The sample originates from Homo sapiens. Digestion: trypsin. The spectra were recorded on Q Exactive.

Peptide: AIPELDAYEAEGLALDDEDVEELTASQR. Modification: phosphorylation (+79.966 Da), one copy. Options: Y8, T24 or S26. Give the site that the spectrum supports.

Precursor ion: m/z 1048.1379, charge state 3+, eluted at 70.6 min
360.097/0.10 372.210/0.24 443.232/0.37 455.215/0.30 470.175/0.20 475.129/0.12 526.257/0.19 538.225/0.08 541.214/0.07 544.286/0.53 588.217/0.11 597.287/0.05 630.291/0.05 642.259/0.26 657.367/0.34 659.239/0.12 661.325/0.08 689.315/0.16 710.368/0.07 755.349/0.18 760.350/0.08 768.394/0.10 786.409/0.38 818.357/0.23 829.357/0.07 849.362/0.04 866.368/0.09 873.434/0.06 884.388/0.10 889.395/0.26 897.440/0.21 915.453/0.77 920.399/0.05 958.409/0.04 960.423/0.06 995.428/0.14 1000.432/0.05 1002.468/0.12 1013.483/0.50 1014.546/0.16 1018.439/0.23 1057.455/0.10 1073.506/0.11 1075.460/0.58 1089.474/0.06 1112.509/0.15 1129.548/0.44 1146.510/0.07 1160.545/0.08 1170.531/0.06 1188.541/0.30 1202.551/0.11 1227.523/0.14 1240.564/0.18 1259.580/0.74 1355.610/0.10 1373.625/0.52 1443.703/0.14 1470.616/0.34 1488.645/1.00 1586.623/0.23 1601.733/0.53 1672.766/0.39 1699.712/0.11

The ions y(3) at 470.175 and y(4) at 541.214 fit S26 and not T24. Localization to S26 is in line with y(3) at 470.175, y(5) at 642.259 and y(13) at 1586.623; localization to Y8 is not. Site = S26; peptide = AIPELDAYEAEGLALDDEDVEELTAS(+79.97)QR.

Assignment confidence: 99%
Fragment assignments: 443.232 is y(4)-H3PO4, 455.215 is int PELD, 470.175 is y(3), 475.129 is int DDED, 541.214 is y(4), 544.286 is y(5)-H3PO4, 642.259 is y(5), 657.367 is y(6)-H3PO4, 689.315 is int PELDAY, 710.368 is b(7), 755.349 is y(6), 786.409 is y(7)-H3PO4, 866.368 is y(7)-H2O, 873.434 is b(8), 884.388 is y(7), 915.453 is y(8)-H3PO4, 995.428 is y(8)-H2O, 1002.468 is b(9), 1073.506 is b(10), 1112.509 is y(9), 1129.548 is y(10)-H3PO4, 1202.551 is b(11), 1227.523 is y(10), 1259.580 is b(12), 1373.625 is y(12)-H3PO4, 1443.703 is b(14), 1488.645 is y(13)-H3PO4, 1586.623 is y(13), 1601.733 is y(14)-H3PO4, 1672.766 is y(15)-H3PO4, 1699.712 is y(14)